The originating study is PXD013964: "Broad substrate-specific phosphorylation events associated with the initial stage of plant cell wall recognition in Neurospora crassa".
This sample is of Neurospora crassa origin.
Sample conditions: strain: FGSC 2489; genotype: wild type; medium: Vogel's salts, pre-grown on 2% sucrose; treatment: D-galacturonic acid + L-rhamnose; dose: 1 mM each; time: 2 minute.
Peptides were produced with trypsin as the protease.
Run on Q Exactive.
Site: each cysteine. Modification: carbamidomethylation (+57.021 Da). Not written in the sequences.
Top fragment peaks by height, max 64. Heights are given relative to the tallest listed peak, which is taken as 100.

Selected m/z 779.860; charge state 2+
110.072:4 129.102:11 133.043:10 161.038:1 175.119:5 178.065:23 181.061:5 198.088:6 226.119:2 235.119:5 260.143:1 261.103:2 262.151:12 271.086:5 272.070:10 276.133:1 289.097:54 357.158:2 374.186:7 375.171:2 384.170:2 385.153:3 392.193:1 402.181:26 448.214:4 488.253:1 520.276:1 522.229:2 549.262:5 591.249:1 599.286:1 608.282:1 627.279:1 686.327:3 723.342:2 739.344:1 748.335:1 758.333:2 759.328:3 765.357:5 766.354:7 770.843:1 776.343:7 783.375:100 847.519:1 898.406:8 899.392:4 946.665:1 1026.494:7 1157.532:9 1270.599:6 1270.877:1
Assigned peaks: y1 at 175.119; y2 at 262.151; y4 at 448.214; y5 at 549.262; y6 at 686.327; y7 at 783.375; y7²⁺ at 392.193; y8 at 898.406; y9 at 1026.494; y10 at 1157.532; b2 at 289.097; b3 at 402.181; b6 at 776.343; y7-H2O at 765.357; y7-NH3 at 766.354; b2-H2O at 271.086; b2-NH3 at 272.070; b3-H2O at 384.170; b3-NH3 at 385.153; b6-H2O at 758.333; a1 at 133.043; a2 at 261.103; a3 at 374.186; int. PH at 235.119; int. MK at 260.143; int. MKD at 375.171; int. IMKD at 488.253; int. PHTGE at 522.229; H immonium at 110.072
Interpretation: CQIMKDPHTGESR
Confidence: 0.99
Modifications: only the fixed ones; Calculated monoisotopic mass: 1557.7028 Da; Cleavages seen: 10 of 12; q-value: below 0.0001; Protein match: RRM domain-containing protein (NCU04164, V5IPH9); Position in protein: 103-115; Observed mass: 1557.705 Da